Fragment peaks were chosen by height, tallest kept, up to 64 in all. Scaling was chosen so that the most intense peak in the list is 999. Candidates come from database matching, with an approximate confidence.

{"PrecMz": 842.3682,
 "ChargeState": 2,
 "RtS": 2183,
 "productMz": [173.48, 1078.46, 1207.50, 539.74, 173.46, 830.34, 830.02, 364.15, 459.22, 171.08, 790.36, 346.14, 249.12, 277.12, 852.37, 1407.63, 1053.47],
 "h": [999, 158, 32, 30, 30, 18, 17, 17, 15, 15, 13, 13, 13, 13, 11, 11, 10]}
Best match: FESLEPEM[Dioxidation]NNQASR
Match confidence: long shot
Could also be: none close
Neutral mass: 1682.722 Da
Marked peaks:
* 1078.46 = y9
* 1207.50 = y10
* 539.74 = y9++
* 364.15 = b3
* 459.22 = b4-H2O
* 346.14 = b3-H2O
* 249.12 = a2
* 277.12 = b2
* 852.37 = y7
* 1407.63 = y12

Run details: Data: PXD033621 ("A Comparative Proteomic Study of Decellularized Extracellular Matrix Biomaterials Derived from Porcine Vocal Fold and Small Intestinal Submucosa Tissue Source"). The sample was sourced from Sus scrofa. Conditions of this sample: material: small intestinal submucosa; treatment: decellularized (commercial). Protease used: trypsin. Acquisition was done on Orbitrap Fusion.